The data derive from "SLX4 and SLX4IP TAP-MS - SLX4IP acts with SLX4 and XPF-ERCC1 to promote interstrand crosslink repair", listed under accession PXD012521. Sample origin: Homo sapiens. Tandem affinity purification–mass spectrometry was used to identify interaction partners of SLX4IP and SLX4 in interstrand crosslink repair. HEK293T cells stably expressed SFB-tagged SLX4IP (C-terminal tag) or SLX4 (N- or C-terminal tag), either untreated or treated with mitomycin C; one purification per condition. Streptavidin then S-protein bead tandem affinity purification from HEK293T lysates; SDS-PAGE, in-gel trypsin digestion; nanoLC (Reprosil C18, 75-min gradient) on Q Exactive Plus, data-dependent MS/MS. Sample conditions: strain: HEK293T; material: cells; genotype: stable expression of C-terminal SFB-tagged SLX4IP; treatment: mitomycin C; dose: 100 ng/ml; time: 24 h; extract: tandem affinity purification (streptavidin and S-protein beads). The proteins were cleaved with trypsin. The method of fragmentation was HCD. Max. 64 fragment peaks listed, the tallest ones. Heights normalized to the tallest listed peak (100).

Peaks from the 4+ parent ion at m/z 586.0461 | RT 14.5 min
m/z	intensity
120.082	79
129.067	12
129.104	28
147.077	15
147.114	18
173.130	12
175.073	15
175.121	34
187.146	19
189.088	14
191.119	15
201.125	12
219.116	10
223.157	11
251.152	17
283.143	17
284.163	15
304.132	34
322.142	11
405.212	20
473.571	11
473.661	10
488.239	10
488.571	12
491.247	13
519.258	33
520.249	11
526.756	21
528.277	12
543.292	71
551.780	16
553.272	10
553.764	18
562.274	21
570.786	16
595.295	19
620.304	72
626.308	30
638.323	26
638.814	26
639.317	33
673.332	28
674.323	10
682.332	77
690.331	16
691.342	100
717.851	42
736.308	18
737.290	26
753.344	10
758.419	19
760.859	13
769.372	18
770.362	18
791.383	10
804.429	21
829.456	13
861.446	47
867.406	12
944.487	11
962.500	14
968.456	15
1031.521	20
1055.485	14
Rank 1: HLM[Dioxidation]KNNPGQAQQTGLATNTER
Est. probability: 0.85
Chemical formula: C94H157N33O35S; Mass error: +13.3 ppm; Species: Homo sapiens; Neutral mass: 2340.155 Da; Order not fixed by the main ion series: M3-N6, P7-Q9, T19-E20
Assigned peaks: y1 +R (175.12) | y3 +TE (405.21) | y4 +N (519.26) | y5 +T (620.30) | y6 +A (691.34) | y7 +L (804.43) | y8 +G (861.45) | y9 +T (962.50) | y20(4+) (551.78) | b2 +HL (251.15) | b6 (770.36) | b9(2+) +PGQ (526.76) | b10(2+) +A (562.27) | b11(2+) +Q (626.31) | b12(2+) +Q (690.33) | b14(2+) +TG (769.37) | y6-H2O (673.33) | y6-NH3 (674.32) | y9-H2O (944.49) | b6-NH3 (753.34) | b10-H2O(2+) (553.27) | b10-NH3(2+) (553.76) | b14-NH3(2+) (760.86) | a2 (223.16) | int. PGQ (283.14)